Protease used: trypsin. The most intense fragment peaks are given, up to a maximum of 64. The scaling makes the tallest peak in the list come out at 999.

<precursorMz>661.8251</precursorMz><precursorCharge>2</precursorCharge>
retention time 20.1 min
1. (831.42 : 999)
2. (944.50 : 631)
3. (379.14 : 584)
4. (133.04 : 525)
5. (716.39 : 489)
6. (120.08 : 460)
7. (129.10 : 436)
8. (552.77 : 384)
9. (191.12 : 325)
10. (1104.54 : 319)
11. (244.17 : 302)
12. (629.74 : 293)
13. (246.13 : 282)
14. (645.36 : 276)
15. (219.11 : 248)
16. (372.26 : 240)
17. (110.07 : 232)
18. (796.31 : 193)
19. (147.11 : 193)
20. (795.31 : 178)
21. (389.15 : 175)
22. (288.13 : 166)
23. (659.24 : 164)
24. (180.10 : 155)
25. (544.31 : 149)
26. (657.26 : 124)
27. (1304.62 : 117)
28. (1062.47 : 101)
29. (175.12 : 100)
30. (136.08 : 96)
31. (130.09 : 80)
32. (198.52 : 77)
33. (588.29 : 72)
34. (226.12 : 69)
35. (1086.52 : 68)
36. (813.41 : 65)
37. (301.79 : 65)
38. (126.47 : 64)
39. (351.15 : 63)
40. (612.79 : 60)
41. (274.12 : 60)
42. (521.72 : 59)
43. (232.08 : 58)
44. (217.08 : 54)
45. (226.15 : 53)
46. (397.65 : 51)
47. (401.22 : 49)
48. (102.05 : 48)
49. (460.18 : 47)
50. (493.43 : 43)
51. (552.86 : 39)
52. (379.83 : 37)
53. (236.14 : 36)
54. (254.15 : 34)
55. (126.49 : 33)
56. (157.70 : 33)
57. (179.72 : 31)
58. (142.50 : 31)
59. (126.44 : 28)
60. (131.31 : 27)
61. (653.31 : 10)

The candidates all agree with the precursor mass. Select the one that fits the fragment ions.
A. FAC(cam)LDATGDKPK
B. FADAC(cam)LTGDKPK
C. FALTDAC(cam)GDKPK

It is A, FAC(cam)LDATGDKPK.

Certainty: confident, 99%
Fragment annotation:
120.08,imm. F
129.10,y1-H2O
130.09,y1-NH3
133.04,imm. C(cam)
147.11,y1
191.12,a2
219.11,b2
226.15,y2-H2O
232.08,int AC(cam)
244.17,y2
246.13,int C(cam)L-CO
274.12,int C(cam)L
351.15,a3
372.26,y3
379.14,b3
389.15,int C(cam)LD
544.31,y5
552.77,y10 2+
588.29,y11 2+
645.36,y6
653.31,prec-NH3 2+
716.39,y7
813.41,y8-H2O
831.42,y8
944.50,y9
1086.52,y10-H2O
1104.54,y10